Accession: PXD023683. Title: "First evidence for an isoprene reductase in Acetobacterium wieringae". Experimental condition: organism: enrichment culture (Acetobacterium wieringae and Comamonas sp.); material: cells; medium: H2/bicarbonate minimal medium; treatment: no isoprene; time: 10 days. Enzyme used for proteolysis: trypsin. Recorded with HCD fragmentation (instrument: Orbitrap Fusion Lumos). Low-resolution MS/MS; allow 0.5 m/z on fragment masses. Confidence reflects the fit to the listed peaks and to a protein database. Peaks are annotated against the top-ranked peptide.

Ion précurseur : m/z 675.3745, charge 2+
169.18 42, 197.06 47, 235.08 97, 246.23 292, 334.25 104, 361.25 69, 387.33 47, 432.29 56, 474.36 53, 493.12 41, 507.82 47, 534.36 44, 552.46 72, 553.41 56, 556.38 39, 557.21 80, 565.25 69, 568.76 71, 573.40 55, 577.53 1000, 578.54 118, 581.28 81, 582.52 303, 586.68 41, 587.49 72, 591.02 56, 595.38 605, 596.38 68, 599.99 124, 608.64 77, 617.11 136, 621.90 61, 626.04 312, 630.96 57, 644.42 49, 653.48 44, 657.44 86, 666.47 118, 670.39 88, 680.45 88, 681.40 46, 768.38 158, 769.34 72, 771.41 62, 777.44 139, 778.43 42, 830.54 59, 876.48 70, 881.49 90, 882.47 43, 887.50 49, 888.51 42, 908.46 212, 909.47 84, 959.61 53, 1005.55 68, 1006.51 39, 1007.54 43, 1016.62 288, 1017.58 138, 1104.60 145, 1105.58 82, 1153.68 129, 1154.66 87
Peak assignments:
| m/z | ion |
|---|---|
| 246.23 | y2 +VK |
| 361.25 | y3 +D |
| 474.36 | y4 +L |
| 573.40 | y5 +V |
| 830.54 | y8 +SGI |
| 959.61 | y9 +E |
| 1016.62 | y10 +G |
| 1153.68 | y11 +H |
| 577.53 | y11²⁺ |
| 626.04 | y12²⁺ +P |
| 197.06 | b2 +VP |
| 334.25 | b3 +H |
| 777.44 | b8 |
| 876.48 | b9 +V |
| 1104.60 | b11 +LD |
| 556.38 | y5-NH3 |
| 617.11 | y12-H2O²⁺ |
| 169.18 | a2 |
| 666.47 | prec-H2O²⁺ |
| 778.43 | b8 isotope |
| 1017.58 | y10 isotope |
| 1105.58 | b11 isotope |
| 1154.66 | y11 isotope |
Best hit: VPHGESGIVLDVK [near certain]
PTMs: none; Calculated monoisotopic mass: 1348.7351 Da; Bonds covered: 9 of 12; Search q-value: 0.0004; Observed mass: 1348.734 Da; Order taken from the database: S6-I8, V12-K13